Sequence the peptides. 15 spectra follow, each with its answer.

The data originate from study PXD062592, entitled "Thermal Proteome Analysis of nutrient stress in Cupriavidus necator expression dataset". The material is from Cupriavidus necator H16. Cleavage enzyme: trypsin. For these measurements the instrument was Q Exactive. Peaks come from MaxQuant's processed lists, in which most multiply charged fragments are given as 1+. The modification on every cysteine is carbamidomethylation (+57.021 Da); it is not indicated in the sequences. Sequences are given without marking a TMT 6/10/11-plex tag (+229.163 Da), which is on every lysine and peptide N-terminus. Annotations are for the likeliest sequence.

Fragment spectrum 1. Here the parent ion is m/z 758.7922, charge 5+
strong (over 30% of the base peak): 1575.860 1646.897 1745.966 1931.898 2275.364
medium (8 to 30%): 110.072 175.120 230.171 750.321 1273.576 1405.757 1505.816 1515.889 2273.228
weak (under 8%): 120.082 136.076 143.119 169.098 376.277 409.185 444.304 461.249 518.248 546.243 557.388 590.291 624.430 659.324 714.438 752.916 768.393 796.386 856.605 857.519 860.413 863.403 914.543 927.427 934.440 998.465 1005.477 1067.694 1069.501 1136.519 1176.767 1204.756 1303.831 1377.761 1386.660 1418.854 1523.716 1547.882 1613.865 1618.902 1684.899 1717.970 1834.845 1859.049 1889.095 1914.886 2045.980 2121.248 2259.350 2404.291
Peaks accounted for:
175.12 y1 +R
461.25 y4 +QTG
590.29 y5 +E
750.32 y6 +C
863.40 y7 +I
934.44 y8 +A
1005.48 y9 +A
1136.52 y10 +M
1273.58 y11 +H
1386.66 y12 +L
1523.72 y13 +H
1834.85 y16 +SSH
1931.90 y17 +P
444.30 b2 +TL
557.39 b3 +L
914.54 b6 +LED
1405.76 b10
752.92 b11^2 +V
1575.86 b12 +A
1646.90 b13 +A
1745.97 b14 +V
1859.05 b15 +I
2404.29 b20
1914.89 y17-NH3
1377.76 a10
1618.90 a13
1717.97 a14
409.19 int PSSH
546.24 int PSSHH
659.32 int PSSHHL
110.07 imm. H
136.08 imm. Y
230.17 intact tag
ID: TLLLEDDRGYVAAVIPSSHHLHMAAICEQTGR
Conf.: secure

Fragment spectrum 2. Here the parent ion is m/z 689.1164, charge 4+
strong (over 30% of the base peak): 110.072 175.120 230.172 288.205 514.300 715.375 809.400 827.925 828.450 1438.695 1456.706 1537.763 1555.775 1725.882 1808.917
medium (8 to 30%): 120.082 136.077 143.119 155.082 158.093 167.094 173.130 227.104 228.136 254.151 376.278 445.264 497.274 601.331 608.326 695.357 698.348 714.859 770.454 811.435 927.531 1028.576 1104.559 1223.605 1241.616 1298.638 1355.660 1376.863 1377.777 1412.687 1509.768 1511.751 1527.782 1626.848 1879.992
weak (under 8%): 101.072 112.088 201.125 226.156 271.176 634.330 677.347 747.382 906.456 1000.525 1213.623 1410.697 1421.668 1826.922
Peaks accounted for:
175.12 y1 +R
288.21 y2 +L
514.30 y4 +PE
601.33 y5 +S
715.38 y6 +N
927.53 y8 +VL
1028.58 y9 +T
445.26 b2 +TN
608.33 b3 +Y
695.36 b4 +S
809.40 b5 +N
906.46 b6 +P
1104.56 b8 +PT
1241.62 b9 +H
1298.64 b10 +G
1355.66 b11 +G
1456.71 b12 +T
1555.78 b13 +V
827.93 b14^2 +V
1725.88 b15 +A
1826.92 b16 +T
158.09 y1-NH3
271.18 y2-NH3
497.27 y4-NH3
698.35 y6-NH3
811.44 y7-NH3
677.35 b4-H2O
1223.61 b9-H2O
1438.70 b12-H2O
1537.76 b13-H2O
1808.92 b16-H2O
1213.62 a9
1527.78 a13
173.13 int TV-CO
201.13 int TV
227.10 int PE
228.14 int LN
110.07 imm. H
112.09 imm. R-NH3
136.08 imm. Y
230.17 intact tag
ID: TNYSNPPTHGGTVVATVLNSPELR
Conf.: secure

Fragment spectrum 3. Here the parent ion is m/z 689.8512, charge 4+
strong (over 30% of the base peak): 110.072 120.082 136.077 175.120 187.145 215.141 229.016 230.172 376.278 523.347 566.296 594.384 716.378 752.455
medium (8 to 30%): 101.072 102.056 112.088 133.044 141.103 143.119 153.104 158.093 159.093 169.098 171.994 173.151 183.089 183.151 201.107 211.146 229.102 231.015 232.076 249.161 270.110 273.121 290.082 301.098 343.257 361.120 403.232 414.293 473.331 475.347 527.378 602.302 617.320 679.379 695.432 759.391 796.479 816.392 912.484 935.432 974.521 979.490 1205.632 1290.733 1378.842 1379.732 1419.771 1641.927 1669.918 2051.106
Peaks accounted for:
175.12 y1 +R
403.23 y3 +ID
566.30 y4 +Y
679.38 y5 +L
343.26 b1 +L
759.39 b4 +WDD
617.32 b8^2
158.09 y1-NH3
273.12 y2-NH3
979.49 b6-H2O
102.06 imm. E
110.07 imm. H
112.09 imm. R-NH3
136.08 imm. Y
159.09 imm. W
230.17 intact tag
ID: LWDDHTVHVEEDGTTLLYIDR
Conf.: probable

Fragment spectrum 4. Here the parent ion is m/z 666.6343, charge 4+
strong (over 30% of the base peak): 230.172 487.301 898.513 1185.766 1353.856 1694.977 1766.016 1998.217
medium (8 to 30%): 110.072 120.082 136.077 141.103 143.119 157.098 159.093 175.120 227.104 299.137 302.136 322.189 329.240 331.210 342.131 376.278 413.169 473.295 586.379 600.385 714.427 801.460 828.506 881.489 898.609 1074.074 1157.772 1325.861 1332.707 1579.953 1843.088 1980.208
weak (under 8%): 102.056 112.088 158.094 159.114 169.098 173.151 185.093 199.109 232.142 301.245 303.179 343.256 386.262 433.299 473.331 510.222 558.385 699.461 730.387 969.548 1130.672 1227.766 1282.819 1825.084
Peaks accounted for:
175.12 y1 +R
232.14 y2 +G
331.21 y3 +V
487.30 y5 +GV
600.39 y6 +L
714.43 y7 +N
801.46 y8 +S
898.51 y9 +P
969.55 y10 +A
329.24 b1 +V
473.30 b3 +SG
586.38 b4 +I
699.46 b5 +I
828.51 b6 +E
1185.77 b7 +K
1282.82 b8 +P
1353.86 b9 +A
1579.95 b11 +PE
1694.98 b12 +D
1766.02 b13 +A
158.09 y1-NH3
881.49 y9-NH3
301.25 a1
558.39 a4
1157.77 a7
1325.86 a9
141.10 int PA-CO
157.10 int GV
169.10 int PA
185.09 int PS
199.11 int PE-CO
227.10 int PE
299.14 int PSN
342.13 int PED
413.17 int APED
510.22 int PAPED
102.06 imm. E
112.09 imm. R-NH3
230.17 intact tag
ID: VSGIIEKPAPEDAPSNLGVVGR
Conf.: secure

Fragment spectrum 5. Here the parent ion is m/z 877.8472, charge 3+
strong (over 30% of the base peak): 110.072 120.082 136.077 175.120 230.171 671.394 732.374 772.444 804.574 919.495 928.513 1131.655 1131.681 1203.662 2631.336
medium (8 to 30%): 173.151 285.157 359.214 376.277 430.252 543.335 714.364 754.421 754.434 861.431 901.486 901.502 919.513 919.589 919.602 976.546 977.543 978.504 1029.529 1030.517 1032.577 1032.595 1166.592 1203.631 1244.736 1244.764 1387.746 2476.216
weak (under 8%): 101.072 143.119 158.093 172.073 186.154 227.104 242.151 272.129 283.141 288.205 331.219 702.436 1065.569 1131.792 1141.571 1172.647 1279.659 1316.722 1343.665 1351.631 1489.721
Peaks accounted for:
376.28 y1 +K
804.57 y3 +AK
919.60 y4 +D
1131.68 y6 +PD
1244.76 y7 +I
359.21 b1 +E
430.25 b2 +A
543.34 b3 +L
671.39 b4 +Q
772.44 b5 +T
919.51 b6 +F
1032.60 b7 +I
1203.66 b9 +NG
754.43 b5-H2O
901.50 b6-H2O
331.22 a1
242.15 int GLA
285.16 int ING
101.07 imm. Q
120.08 imm. F
230.17 intact tag
ID: EALQTFINGLAIPDDAKK
Conf.: secure

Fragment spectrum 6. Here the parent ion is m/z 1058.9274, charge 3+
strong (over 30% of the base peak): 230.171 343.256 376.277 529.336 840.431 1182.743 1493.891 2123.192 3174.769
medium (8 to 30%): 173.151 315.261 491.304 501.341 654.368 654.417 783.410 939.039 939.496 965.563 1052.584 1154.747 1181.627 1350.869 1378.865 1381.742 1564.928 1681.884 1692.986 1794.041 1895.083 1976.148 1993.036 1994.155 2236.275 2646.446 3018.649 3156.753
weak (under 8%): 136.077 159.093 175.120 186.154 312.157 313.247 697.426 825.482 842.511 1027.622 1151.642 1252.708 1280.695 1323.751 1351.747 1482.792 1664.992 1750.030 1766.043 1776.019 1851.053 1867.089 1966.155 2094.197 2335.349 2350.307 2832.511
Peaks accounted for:
376.28 y1 +K
491.30 y2 +D
654.37 y3 +Y
783.41 y4 +E
840.43 y5 +G
939.50 y6 +V
1052.58 y7 +L
1181.63 y8 +E
1280.70 y9 +V
1381.74 y10 +T
1482.79 y11 +T
1681.88 y13 +AQ
1993.04 y16 +PVD
2350.31 y17 +K
2646.45 y20 +PAQ
2832.51 y21 +W
343.26 b1 +L
529.34 b2 +W
697.43 b4 +PA
825.48 b5 +Q
1182.74 b6 +K
1378.87 b8 +PV
1493.89 b9 +D
1564.93 b10 +A
1692.99 b11 +Q
1794.04 b12 +T
1895.08 b13 +T
1994.16 b14 +V
2123.19 b15 +E
2236.28 b16 +L
2335.35 b17 +V
1776.02 b12-H2O
939.04 b13-H2O^2
1976.15 b14-H2O
1252.71 b19-NH3^2
315.26 a1
501.34 a2
1154.75 a6
1350.87 a8
1664.99 a11
1766.04 a12
1867.09 a13
1966.16 a14
3174.77 parent
312.16 int PVD
654.42 int PAQK
136.08 imm. Y
159.09 imm. W
230.17 intact tag
ID: LWPAQKPVDAQTTVELVGEYDK
Conf.: secure

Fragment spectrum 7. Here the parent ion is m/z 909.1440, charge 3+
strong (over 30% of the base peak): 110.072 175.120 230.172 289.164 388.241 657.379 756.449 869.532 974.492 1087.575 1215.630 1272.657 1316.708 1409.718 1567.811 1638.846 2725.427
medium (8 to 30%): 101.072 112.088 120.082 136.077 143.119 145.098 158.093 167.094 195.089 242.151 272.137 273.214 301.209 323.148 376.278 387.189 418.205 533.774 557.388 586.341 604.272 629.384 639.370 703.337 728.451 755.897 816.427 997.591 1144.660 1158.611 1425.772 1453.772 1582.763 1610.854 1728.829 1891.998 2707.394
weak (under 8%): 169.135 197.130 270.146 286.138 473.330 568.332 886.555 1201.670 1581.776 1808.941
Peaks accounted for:
175.12 y1 +R
289.16 y2 +N
418.21 y3 +E
604.27 y5 +GE
703.34 y6 +V
816.43 y7 +L
974.49 y9 +GT
1087.58 y10 +I
1158.61 y11 +A
1215.63 y12 +G
1272.66 y13 +G
1409.72 y14 +H
1581.78 y16 +GD
1728.83 y17 +F
301.21 b1 +A
388.24 b2 +S
586.34 b4 +PT
657.38 b5 +A
756.45 b6 +V
869.53 b7 +L
997.59 b8 +Q
1144.66 b9 +F
1201.67 b10 +G
1316.71 b11 +D
1453.77 b12 +H
755.90 b13^2 +G
1567.81 b14 +G
1638.85 b15 +A
1808.94 b17 +IG
158.09 y1-NH3
272.14 y2-NH3
568.33 b4-H2O
639.37 b5-H2O
1892.00 b18-H2O
273.21 a1
629.38 a5
728.45 a6
1425.77 a12
1610.85 a15
2725.43 parent
167.09 int HG-CO
195.09 int HG
242.15 int LQ
270.15 int PTA
286.14 int SPT
323.15 int HGGA
101.07 imm. Q
110.07 imm. H
112.09 imm. R-NH3
120.08 imm. F
230.17 intact tag
ID: ASPTAVLQFGDHGGAIGTLVGEENR
Conf.: secure

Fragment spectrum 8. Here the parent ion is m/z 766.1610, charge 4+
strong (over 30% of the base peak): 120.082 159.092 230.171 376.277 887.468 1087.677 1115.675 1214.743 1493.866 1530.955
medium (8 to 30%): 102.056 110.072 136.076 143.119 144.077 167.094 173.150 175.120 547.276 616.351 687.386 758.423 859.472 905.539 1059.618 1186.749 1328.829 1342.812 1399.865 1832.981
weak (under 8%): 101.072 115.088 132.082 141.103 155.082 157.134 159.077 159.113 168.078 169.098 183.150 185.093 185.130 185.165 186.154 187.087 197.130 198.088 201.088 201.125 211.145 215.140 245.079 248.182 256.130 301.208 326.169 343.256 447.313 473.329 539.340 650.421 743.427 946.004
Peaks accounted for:
376.28 y1 +K
539.34 y2 +Y
743.43 y4 +GF
1342.81 y7 +EKL
1832.98 y11
616.35 b4
687.39 b5 +A
758.42 b6 +A
887.47 b7 +E
473.33 a3
859.47 a7
102.06 imm. E
120.08 imm. F
136.08 imm. Y
159.09 imm. W
230.17 intact tag
ID: GTIDAAEWVGPYDDEKLGFYK
Conf.: probable

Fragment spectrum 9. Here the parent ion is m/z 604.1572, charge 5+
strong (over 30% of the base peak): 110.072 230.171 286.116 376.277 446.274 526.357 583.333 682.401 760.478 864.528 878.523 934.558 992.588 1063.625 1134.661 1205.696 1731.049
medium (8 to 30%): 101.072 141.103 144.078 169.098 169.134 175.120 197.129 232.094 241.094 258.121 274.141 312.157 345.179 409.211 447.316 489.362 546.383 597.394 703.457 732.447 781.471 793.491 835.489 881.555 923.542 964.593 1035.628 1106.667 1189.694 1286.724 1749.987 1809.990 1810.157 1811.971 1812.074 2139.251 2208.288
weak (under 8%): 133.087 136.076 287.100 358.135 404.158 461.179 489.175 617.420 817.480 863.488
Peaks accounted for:
175.12 y1 +R
446.27 y4 +SIA
583.33 y5 +H
682.40 y6 +V
781.47 y7 +V
878.52 y8 +P
1286.72 y12
1812.07 y15 +PAK
793.49 b6
864.53 b7 +A
992.59 b8 +Q
1063.63 b9 +A
1134.66 b10 +A
1205.70 b11 +A
1731.05 b14 +PAK
2139.25 b18
964.59 a8
1035.63 a9
1106.67 a10
141.10 int PA-CO
169.10 int PA
169.13 int PV-CO
197.13 int PV
312.16 int PVD
409.21 int PPVD
526.36 int PAK
597.39 int APAK
101.07 imm. Q
110.07 imm. H
230.17 intact tag
ID: RPAPAAAQAAAPAKPPVDPVVHSIAR
Conf.: secure

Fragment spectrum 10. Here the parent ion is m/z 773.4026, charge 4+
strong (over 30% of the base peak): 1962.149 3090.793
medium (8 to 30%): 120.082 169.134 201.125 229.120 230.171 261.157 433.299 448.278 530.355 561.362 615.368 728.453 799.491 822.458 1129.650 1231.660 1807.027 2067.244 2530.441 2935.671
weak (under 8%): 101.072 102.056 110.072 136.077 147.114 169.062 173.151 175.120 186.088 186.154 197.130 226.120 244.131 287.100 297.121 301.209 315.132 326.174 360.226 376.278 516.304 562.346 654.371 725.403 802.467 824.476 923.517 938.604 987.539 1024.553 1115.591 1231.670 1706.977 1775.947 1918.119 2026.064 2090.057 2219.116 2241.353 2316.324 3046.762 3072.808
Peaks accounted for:
175.12 y1 +R
654.37 y6
824.48 y8 +GL
987.54 y9 +Y
1231.66 y11 +PF
516.30 b3 +QGT
615.37 b4 +V
728.45 b5 +I
799.49 b6 +A
1115.59 b10
101.07 imm. Q
102.06 imm. E
110.07 imm. H
120.08 imm. F
136.08 imm. Y
230.17 intact tag
ID: QGTVIAGGSDFPVESANPFYGLHAAVTR
Conf.: probable

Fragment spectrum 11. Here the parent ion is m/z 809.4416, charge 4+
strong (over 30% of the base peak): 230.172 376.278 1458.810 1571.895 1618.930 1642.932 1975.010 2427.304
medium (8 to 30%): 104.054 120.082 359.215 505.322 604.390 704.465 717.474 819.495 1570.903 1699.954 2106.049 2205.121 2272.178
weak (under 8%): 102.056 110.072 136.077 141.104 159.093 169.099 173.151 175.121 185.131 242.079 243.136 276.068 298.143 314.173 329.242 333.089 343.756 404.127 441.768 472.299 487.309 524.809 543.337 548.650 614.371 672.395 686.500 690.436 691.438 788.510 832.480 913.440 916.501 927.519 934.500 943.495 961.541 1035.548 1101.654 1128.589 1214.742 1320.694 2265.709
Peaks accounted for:
376.28 y1 +K
505.32 y2 +E
604.39 y3 +V
717.47 y4 +I
788.51 y5 +A
329.24 b1 +V
686.50 b2 +K
343.76 b2^2
472.30 b4^2 +PC
1101.65 b6 +GT
1214.74 b7 +L
672.40 b8^2 +E
1458.81 b9 +D
1571.90 b10 +L
1642.93 b11 +A
1699.95 b12 +G
1975.01 b14 +CD
2106.05 b15 +M
2205.12 b16 +V
487.31 y2-H2O
185.13 int LA
243.14 int LE
276.07 int CD
314.17 int LEA
333.09 int GCD
404.13 int AGCD
102.06 imm. E
104.05 imm. M
230.17 intact tag
ID: VKPCGTLEDLAGCDMVLEAIVEK
Conf.: secure

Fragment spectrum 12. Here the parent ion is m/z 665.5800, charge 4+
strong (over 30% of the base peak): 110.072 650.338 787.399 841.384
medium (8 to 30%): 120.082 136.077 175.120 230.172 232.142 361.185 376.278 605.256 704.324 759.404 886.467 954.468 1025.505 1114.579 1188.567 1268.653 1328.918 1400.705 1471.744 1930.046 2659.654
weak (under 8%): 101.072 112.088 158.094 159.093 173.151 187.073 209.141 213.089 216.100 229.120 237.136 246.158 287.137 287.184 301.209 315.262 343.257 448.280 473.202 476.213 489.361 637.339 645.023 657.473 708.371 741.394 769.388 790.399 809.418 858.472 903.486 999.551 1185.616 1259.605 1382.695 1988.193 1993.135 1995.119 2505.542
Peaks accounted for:
175.12 y1 +R
232.14 y2 +G
361.19 y3 +E
476.21 y4 +D
605.26 y5 +E
704.32 y6 +V
841.38 y7 +H
954.47 y8 +L
1025.51 y9 +A
1188.57 y10 +Y
1259.61 y11 +A
301.21 b1 +A
448.28 b2 +F
650.34 b4 +SD
787.40 b5 +H
886.47 b6 +V
999.55 b7 +L
1114.58 b8 +D
1185.62 b9 +A
1400.71 b11 +TN
1471.74 b12 +A
158.09 y1-NH3
769.39 b5-H2O
1268.65 b10-H2O
1382.70 b11-H2O
759.40 a5
858.47 a6
187.07 int DA
209.14 int HV-CO
216.10 int TN
229.12 int LD
237.14 int HV
287.14 int ATN
110.07 imm. H
112.09 imm. R-NH3
120.08 imm. F
136.08 imm. Y
230.17 intact tag
ID: AFSDHVLDATNAYALHVEDEGR
Conf.: secure

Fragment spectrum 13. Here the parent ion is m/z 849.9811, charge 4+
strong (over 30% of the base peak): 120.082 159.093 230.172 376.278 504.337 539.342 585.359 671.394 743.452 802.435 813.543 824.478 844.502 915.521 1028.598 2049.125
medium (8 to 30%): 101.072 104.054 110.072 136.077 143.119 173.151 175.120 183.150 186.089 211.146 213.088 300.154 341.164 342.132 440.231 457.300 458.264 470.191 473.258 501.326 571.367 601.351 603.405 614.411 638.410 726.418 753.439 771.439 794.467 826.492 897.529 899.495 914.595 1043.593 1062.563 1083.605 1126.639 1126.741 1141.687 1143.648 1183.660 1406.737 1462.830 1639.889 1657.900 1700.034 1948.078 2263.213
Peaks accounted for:
376.28 y1 +K
504.34 y2 +Q
603.41 y3 +V
813.54 y5 +PL
914.60 y6 +T
1126.74 y8 +VL
501.33 b3 +VTA
614.41 b4 +L
743.45 b5 +E
844.50 b6 +T
1043.59 b8 +AQ
1657.90 b15
826.49 b6-H2O
897.53 b7-H2O
1126.64 b9-H2O
1183.66 b10-H2O
1639.89 b15-H2O
183.15 int PL-CO
186.09 int AN
211.15 int PL
341.16 int PGW
440.23 int PGWV
101.07 imm. Q
159.09 imm. W
230.17 intact tag
ID: VTALETAQTGVTANAICPGWVLTPLVQK
Conf.: probable

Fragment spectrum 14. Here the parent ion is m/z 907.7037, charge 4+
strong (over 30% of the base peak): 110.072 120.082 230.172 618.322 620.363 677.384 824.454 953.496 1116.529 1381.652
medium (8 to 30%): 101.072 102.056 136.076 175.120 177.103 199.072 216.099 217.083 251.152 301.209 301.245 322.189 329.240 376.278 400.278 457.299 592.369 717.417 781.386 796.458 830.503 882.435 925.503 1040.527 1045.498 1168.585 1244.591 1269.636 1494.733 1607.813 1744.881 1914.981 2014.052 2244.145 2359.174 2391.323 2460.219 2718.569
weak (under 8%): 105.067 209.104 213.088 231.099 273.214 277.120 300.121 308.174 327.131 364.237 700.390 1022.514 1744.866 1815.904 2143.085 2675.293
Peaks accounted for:
175.12 y1 +R
618.32 y6
781.39 y7 +Y
882.44 y8 +T
1045.50 y9 +Y
1116.53 y10 +A
1244.59 y11 +Q
1381.65 y12 +H
1494.73 y13 +I
1607.81 y14 +L
1744.88 y15 +H
1815.90 y16 +A
1914.98 y17 +V
2014.05 y18 +V
2143.09 y19 +E
2244.15 y20 +T
2359.17 y21 +D
2460.22 y22 +T
2675.29 y24 +SQ
301.21 b1 +A
400.28 b2 +V
457.30 b3 +G
620.36 b4 +Y
677.38 b5 +G
824.45 b6 +F
953.50 b7 +E
1040.53 b8 +S
1168.59 b9 +Q
1269.64 b10 +T
1022.51 b8-H2O
273.21 a1
592.37 a4
796.46 a6
925.50 a7
199.07 int ES-H2O
209.10 int AH
213.09 int TE-H2O
216.10 int SQ
217.08 int ES
231.10 int TE
251.15 int HL
277.12 int FE
308.17 int VAH
322.19 int AHL
364.24 int HLI
101.07 imm. Q
102.06 imm. E
110.07 imm. H
120.08 imm. F
136.08 imm. Y
230.17 intact tag
ID: AVGYGFESQTDTEVVAHLIHQAYTYPSSATR
Conf.: secure

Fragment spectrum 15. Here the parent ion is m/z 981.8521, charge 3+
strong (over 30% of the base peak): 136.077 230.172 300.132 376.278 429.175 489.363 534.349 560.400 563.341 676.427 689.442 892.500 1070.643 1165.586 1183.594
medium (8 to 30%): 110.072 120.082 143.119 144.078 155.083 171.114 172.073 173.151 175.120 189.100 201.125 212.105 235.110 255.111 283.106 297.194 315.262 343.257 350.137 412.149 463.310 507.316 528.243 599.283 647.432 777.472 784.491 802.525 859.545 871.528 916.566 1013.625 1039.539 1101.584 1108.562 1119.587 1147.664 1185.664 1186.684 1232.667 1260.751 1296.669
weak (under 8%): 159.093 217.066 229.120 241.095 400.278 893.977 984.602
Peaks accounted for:
376.28 y1 +K
489.36 y2 +I
560.40 y3 +A
689.44 y4 +E
802.53 y5 +L
859.55 y6 +G
916.57 y7 +G
1013.63 y8 +P
507.32 y8^2
1070.64 y9 +G
1185.66 y10 +D
343.26 b1 +I
400.28 b2 +G
563.34 b3 +Y
676.43 b4 +I
777.47 b5 +T
892.50 b6 +D
1039.54 b7 +M[Oxidation]
1183.59 b9 +SG
1296.67 b10 +L
1108.56 b8-H2O
1119.59 b9-CH4SO
1165.59 b9-H2O
315.26 a1
143.12 int GL-CO
155.08 int GP
171.11 int GL
201.13 int DI-CO
212.11 int GPG
229.12 int DI
235.11 int YA
350.14 int YAD
136.08 imm. Y
230.17 intact tag
ID: IGYITDM[Oxidation]SGLYADIDGPGGLEAIK
Conf.: secure